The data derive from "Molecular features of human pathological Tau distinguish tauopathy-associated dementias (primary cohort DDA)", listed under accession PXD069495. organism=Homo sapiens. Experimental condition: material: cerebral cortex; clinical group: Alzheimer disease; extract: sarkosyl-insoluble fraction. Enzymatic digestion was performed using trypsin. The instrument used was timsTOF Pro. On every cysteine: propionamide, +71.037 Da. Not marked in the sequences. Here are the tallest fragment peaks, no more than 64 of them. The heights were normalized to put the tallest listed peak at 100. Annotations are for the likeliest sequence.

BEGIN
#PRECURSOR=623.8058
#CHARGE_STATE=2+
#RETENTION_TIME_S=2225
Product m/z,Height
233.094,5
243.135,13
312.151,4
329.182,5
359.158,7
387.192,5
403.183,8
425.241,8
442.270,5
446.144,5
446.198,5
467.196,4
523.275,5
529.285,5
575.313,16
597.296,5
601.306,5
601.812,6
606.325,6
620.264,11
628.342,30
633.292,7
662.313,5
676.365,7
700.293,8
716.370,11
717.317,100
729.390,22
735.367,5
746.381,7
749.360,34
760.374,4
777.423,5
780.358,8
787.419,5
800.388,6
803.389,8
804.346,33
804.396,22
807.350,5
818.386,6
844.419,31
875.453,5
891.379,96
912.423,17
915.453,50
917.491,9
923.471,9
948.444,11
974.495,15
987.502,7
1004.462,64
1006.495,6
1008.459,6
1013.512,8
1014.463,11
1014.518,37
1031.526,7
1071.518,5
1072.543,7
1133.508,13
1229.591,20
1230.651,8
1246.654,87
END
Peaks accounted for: 620.264 -> y4; 717.317 -> y5; 359.158 -> y5^2+; 804.346 -> y6; 891.379 -> y7; 446.198 -> y7^2+; 1004.462 -> y8; 1133.508 -> y9; 243.135 -> b2; 700.293 -> y5-NH3; 425.241 -> b4-H2O
Possible identities:
* IEISSPCCPR (prob. 0.99)
Intensity explained: 36%
Bonds covered: 6 of 9
Protein: Keratinocyte proline-rich protein (KPRP, Q5T749)
Order not fixed by the main ion series: C7-R10